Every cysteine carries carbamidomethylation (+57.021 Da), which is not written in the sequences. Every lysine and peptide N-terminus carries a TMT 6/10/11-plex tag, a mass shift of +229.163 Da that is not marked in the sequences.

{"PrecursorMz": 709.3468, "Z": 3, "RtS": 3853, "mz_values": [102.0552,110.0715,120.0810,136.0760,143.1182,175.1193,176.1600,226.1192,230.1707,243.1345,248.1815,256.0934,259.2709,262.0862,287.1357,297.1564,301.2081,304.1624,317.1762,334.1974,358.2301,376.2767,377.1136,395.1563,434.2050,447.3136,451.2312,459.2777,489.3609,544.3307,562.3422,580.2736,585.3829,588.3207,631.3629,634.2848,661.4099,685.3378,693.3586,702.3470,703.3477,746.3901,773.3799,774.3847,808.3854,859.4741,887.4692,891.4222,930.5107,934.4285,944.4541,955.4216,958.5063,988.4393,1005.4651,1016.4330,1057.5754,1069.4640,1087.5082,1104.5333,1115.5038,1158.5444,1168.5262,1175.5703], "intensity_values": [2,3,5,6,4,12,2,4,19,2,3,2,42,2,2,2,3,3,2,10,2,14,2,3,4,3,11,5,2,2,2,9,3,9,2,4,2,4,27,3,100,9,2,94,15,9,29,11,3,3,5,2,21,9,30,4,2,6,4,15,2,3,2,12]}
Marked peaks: 102.0552 imm(E) | 120.0810 imm(F) | 175.1193 y1 | 226.1192 y3^2 | 230.1707 tag ion | 243.1345 int. LE | 262.0862 int. NM[+15.9949] | 287.1357 y2-NH3 | 301.2081 b1 | 304.1624 y2 | 358.2301 b2 | 377.1136 int. NM[+15.9949]D | 434.2050 y3-NH3 | 451.2312 y3 | 459.2777 b3 | 580.2736 y4 | 588.3207 b4 | 685.3378 b5-H2O | 693.3586 y5 | 703.3477 b5 | 746.3901 a6 | 774.3847 b6 | 808.3854 y6 | 859.4741 a7 | 887.4692 b7 | 891.4222 y7-CH4SO | 930.5107 a8 | 955.4216 y7 | 958.5063 b8 | 1005.4651 y8-CH4SO | 1057.5754 b9 | 1069.4640 y8 | 1104.5333 y9-CH4SO | 1168.5262 y9 | 1175.5703 y10-CH4SO
Best candidate: AGTEDALAVNM[+15.9949]DLEFER
Conf.: almost certain
Modified residues: oxidation on M11
Theoretical neutral mass: 2125.0200 Da
Intensity explained: 77%
Bond coverage: 16 of 16

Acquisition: The sample was obtained from Bacillus subtilis PY79. Recorded for this sample: strain: PY79; material: mature spores; extract: high pH reversed-phase peptide fraction; fraction: 1. The enzyme used for digestion was trypsin. Data acquired on Orbitrap Fusion.